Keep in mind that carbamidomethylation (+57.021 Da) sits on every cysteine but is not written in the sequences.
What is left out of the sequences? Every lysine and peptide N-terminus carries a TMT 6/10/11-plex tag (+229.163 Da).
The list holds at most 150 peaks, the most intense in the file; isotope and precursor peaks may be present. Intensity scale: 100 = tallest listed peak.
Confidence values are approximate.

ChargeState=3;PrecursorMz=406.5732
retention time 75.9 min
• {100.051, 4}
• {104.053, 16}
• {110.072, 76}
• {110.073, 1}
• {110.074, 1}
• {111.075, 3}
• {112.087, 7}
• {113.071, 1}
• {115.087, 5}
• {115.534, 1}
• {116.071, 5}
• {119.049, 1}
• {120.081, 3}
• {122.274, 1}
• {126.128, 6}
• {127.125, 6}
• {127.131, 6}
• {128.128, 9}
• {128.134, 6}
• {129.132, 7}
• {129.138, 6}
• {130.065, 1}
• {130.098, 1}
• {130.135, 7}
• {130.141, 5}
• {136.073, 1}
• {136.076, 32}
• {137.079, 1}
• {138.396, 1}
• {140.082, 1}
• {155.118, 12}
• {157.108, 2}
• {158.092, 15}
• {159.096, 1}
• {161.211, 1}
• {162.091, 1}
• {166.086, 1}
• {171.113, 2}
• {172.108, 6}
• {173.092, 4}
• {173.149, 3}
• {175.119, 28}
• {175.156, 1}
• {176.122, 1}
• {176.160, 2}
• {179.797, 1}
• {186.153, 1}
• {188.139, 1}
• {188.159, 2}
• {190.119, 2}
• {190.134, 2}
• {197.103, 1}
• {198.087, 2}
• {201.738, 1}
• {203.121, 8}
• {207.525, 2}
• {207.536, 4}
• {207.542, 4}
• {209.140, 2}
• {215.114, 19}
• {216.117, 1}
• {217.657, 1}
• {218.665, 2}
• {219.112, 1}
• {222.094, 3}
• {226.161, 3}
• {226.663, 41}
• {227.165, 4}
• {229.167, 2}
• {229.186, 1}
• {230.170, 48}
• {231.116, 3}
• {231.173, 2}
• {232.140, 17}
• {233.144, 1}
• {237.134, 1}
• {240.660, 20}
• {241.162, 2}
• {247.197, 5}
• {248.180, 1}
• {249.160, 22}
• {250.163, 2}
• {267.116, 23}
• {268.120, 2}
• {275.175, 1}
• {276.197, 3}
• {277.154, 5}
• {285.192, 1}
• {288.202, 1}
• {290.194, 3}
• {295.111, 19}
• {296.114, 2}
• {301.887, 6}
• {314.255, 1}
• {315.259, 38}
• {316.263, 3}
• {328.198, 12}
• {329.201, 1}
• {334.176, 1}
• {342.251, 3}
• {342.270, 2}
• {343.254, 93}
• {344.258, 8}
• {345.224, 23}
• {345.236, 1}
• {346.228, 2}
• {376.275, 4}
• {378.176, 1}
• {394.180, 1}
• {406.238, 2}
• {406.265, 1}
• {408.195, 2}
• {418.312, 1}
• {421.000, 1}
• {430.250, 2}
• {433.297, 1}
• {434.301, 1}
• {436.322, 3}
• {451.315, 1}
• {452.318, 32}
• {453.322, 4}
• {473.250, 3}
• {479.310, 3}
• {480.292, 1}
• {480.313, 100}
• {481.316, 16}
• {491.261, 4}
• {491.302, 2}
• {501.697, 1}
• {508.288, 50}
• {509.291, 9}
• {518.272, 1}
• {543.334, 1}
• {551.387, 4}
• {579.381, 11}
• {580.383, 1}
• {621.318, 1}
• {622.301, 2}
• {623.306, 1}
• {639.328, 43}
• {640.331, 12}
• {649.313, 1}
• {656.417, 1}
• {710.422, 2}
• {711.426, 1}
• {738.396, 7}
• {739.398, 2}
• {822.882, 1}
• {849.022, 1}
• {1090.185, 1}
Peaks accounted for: 104.053 (M immonium); 110.072 (H immonium); 111.075 (H immonium 13C); 112.087 (R-NH3 immonium); 126.128 (tag reporter); 127.125 (tag reporter); 127.131 (tag reporter); 128.128 (tag reporter); 128.134 (tag reporter); 129.132 (tag reporter); 129.138 (tag reporter); 130.135 (tag reporter); 130.141 (tag reporter); 136.076 (Y immonium); 137.079 (Y immonium 13C); 157.108 (y1-H2O); 158.092 (y1-NH3); 159.096 (y1-NH3 13C); 171.113 (IG internal); 175.119 (y1); 176.122 (y1 13C); 203.121 (VM-CO internal); 209.140 (HV-CO internal); 215.114 (y2-NH3); 216.117 (y2-NH3 13C); 230.170 (intact tag); 231.116 (VM internal); 231.173 (intact tag 13C); 232.140 (y2); 233.144 (y2 13C); 237.134 (HV internal); 240.660 (b2++); 241.162 (b2++ 13C); 249.160 (YI-CO internal); 250.163 (YI-CO internal 13C); 267.116 (MY-CO internal); 268.120 (MY-CO internal 13C); 277.154 (YI internal); 290.194 (b3++); 295.111 (MY internal); 296.114 (MY internal 13C); 315.259 (a1); 316.263 (a1 13C); 328.198 (y3-NH3); 329.201 (y3-NH3 13C); 334.176 (YIG internal); 343.254 (b1); 344.258 (b1 13C); 345.224 (y3); 346.228 (y3 13C); 394.180 (VMY internal); 408.195 (MYI internal); 452.318 (a2); 453.322 (a2 13C); 480.313 (b2); 481.316 (b2 13C); 491.261 (y4-NH3); 508.288 (y4); 509.291 (y4 13C); 551.387 (a3); 579.381 (b3); 580.383 (b3 13C); 622.301 (y5-NH3); 623.306 (y5-NH3 13C); 639.328 (y5); 640.331 (y5 13C); 710.422 (b4); 711.426 (b4 13C); 738.396 (y6); 739.398 (y6 13C)
First choice: LHVMYIGR
Confidence in the match: very strong, 99%
Not ruled out: none
PTMs: only the fixed ones
Formula: C53[13C]4H93N14[15N]O12S
Precursor mass error: +2.0 ppm
Matched intensity: 82%
Bonds covered: 7 of 7
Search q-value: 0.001
Source protein: Titin (Ttn, A2ASS6)
Residues: 32437-32444
Neutral mass: 1216.698 Da

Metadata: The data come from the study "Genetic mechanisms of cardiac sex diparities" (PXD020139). The analysed material came from Mus musculus. Hearts lysed with or without subcellular fractionation, reduced (TCEP), alkylated (CAM), methanol/chloroform precipitated, trypsin digested, TMT 10-plex labelled (adult) or label-free (e9.5), StageTip or high-pH reversed-phase fractionated into 10 fractions, LC-MS/MS on Q Exactive HF. The sample: material: heart; mixed conditions: sexes and strains or genotypes in one TMT set; fraction: 3. Peptides were produced with trypsin as the protease. Fragment spectra were generated by HCD and measured on Q Exactive HF.